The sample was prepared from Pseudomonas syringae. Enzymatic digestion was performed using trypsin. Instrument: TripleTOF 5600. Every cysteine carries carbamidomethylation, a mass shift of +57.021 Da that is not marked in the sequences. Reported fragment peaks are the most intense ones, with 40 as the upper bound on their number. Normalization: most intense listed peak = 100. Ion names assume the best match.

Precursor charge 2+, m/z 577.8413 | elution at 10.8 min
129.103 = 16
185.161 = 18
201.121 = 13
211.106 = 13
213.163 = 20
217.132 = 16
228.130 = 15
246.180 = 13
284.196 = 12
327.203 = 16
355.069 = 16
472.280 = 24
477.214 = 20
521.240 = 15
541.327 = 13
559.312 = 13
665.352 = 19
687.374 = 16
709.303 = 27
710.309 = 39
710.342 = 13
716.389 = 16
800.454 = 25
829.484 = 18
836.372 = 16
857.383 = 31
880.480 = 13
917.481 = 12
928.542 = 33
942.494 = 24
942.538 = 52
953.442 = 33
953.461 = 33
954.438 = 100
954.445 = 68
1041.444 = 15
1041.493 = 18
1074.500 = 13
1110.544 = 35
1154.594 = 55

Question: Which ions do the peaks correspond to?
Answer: 246.180 y2 +VK, 472.280 y4 +PE, 559.312 y5 +S, 687.374 y6 +Q, 800.454 y7 +L, 942.538 y9 +AA, 213.163 b2 +LV, 284.196 b3 +A, 129.103 y1-H2O, 185.161 a2

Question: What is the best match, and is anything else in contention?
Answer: {"LVAALQSPEVK": "99%"}

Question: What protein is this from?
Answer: D-methionine transport system substrate-binding protein (SAMN05444065_12539, A0AB38C0L6), residues 235 to 245; number of other genes with the same peptide: 7.

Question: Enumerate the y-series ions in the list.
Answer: y2, y4, y5, y6, y7 and y9.

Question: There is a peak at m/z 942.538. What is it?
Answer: You are looking at y9 at m/z 942.538, which corresponds to the last 9 residues (AALQSPEVK), charge 1+.

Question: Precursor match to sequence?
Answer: theoretical_mz=577.8426; error=-2.3 ppm.